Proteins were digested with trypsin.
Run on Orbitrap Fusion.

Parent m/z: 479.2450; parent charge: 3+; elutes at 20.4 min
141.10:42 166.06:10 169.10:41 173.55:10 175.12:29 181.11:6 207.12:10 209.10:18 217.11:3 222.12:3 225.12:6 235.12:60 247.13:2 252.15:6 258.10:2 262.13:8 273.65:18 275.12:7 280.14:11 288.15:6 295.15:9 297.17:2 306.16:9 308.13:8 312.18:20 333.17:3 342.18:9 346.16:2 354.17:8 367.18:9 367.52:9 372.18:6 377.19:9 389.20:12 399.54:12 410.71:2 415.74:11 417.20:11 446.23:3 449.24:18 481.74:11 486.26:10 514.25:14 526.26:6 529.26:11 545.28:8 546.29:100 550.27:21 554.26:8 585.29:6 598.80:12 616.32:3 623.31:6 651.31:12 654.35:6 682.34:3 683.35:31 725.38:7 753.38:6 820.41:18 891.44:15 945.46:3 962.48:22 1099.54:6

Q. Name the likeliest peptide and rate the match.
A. APAPHAAHHPHHR
Reliability: 99%
Alternative assignments: none

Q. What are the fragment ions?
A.
546.29,y4
235.12,int(PH)
141.10,a2
169.10,b2
683.35,y5
175.12,y1
962.48,y8
550.27,y9^2+
312.18,y2
820.41,y6
209.10,int(HA)
449.24,y3
273.65,y4^2+
891.44,y7
514.25,int(PHAAH)
651.31,int(PHAAHH)
598.80,y10^2+
399.54,y10^3+
417.20,int(HAAH)
529.26,y4-NH3
280.14,int(HAA)
481.74,y8^2+
207.12,int(PH-CO)
306.16,int(APH)
295.15,y2-NH3
377.19,b8^2+
342.18,y5^2+
545.28,b6
275.12,int(HH)
725.38,a8
1099.54,y9
225.12,y3^2+
372.18,int(HHP)
753.38,b8
181.11,int(HA-CO)
222.12,b3-H2O
616.32,b7
446.23,y7^2+
945.46,y8-NH3
410.71,y6^2+
247.13,int(HH-CO)
346.16,int(AHH)